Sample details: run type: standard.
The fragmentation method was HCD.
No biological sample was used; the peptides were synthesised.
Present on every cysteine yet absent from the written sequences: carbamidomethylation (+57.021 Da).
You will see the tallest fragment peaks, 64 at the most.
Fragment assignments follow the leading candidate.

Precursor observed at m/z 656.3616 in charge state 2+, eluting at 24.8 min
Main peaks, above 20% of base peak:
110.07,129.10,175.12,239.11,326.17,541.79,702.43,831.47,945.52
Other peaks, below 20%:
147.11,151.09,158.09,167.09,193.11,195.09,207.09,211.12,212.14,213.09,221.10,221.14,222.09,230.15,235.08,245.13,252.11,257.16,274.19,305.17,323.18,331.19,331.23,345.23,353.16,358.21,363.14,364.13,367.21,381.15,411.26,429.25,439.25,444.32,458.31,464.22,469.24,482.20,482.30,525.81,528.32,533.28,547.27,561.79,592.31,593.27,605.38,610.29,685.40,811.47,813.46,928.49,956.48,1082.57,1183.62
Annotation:
mz,ion
175.12,y1
274.19,y2
345.23,y3
458.31,y4
605.38,y5
702.43,y6
831.47,y7
945.52,y8
1082.57,y9
541.79,y9++
1183.62,y10
592.31,y10++
230.15,b2
367.21,b3
610.29,b5
158.09,y1-NH3
257.16,y2-NH3
685.40,y6-NH3
813.46,y7-H2O
928.49,y8-NH3
533.28,y9-NH3++
212.14,b2-H2O
464.22,b4-NH3
593.27,b5-NH3
211.12,internal TH-CO
221.10,internal TH-H2O
239.11,internal TH
245.13,internal PF
252.11,internal HN
353.16,internal THN
358.21,internal PFL
363.14,internal HNE-H2O
381.15,internal HNE
429.25,internal PFLA
482.20,internal THNE
528.32,internal PFLAV
110.07,H immonium
Candidates:
1. KTHNEPFLAVR (confidence 99%)
Modified residues: none
Calculated monoisotopic mass: 1310.7095 Da
Mass error: -0.7 ppm
Cleavages seen: 10 of 10
Measured neutral mass: 1310.709 Da